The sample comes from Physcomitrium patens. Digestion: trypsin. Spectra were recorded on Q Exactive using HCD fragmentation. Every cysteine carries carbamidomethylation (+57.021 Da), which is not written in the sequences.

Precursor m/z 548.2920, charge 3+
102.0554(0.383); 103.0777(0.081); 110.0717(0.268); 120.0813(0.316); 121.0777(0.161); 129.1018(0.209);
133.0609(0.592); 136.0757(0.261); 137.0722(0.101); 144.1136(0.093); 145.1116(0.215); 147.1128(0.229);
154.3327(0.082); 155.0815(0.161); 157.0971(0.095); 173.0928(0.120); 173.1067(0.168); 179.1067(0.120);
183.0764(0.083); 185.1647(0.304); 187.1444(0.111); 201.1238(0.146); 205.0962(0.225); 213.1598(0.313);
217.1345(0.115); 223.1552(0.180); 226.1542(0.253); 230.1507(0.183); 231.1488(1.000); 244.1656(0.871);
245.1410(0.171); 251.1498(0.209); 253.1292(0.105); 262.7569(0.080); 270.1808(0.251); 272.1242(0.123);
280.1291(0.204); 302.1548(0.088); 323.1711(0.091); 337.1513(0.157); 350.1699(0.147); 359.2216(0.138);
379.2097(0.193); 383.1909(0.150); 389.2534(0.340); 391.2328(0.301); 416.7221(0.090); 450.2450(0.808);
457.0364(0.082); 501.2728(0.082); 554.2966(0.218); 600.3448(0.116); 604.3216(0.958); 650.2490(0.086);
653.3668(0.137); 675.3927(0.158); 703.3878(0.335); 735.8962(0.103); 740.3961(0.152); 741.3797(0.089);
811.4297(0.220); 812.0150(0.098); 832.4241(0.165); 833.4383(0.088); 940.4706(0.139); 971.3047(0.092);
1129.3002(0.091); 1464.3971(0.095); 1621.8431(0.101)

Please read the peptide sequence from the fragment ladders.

A precursor at m/z 548.2920 with charge 3+ means a neutral mass of 1641.854 Da.

y series, read from the C-terminus, starting from water plus a proton (19.018):
y1 147.1128: +128.0950 = K
y2 244.1656: +97.0528 = P
y3 391.2328: +147.0672 = F
y4 554.2966: +163.0638 = Y
y5 653.3668: +99.0702 = V
y6 740.3961: +87.0293 = S
y7 811.4297: +71.0336 = A
y8 940.4706: +129.0409 = E
Difference between MH+ and the last y ion: 702.39 = an open gap

b-ion series, N-terminus onward, starting at 1.007 (a proton):
b2 251.1498: +250.1425 = a gap (could be H + L/I, in either order)
b? 379.2097: +128.0599 = a gap (could be Q, or A + G, in either order)
b? 450.2450: +71.0353 = A
b? 604.3216: +154.0766 = a gap (could be G + P, in either order)
b? 703.3878: +99.0662 = V
b? 832.4241: +129.0363 = E

Sequence with mass gaps: [250.1425 Da][128.0599 Da]A[154.0766 Da]VEASVYFPK.

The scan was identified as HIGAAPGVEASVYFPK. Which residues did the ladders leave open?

- HI: calculated 250.143, observed 250.1425
- GA: calculated 128.059, observed 128.0599
- PG: calculated 154.074, observed 154.0766
Its calculated mass is 1641.851 Da, and the precursor gives 1641.854.

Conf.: high, 99%
Assigned peaks: 102.0554 (imm E), 110.0717 (imm H), 120.0813 (imm F), 129.1018 (y1-H2O), 136.0757 (imm Y), 147.1128 (y1), 155.0815 (int. PG), 157.0971 (int. GV), 223.1552 (a2), 226.1542 (y2-H2O), 244.1656 (y2), 251.1498 (b2), 350.1699 (int. SVY), 379.2097 (b4), 383.1909 (int. PGVE), 391.2328 (y3), 416.7221 (b9++), 450.2450 (b5), 554.2966 (y4), 604.3216 (b7), 653.3668 (y5), 675.3927 (a8), 703.3878 (b8), 740.3961 (y6), 811.4297 (y7), 832.4241 (b9), 940.4706 (y8)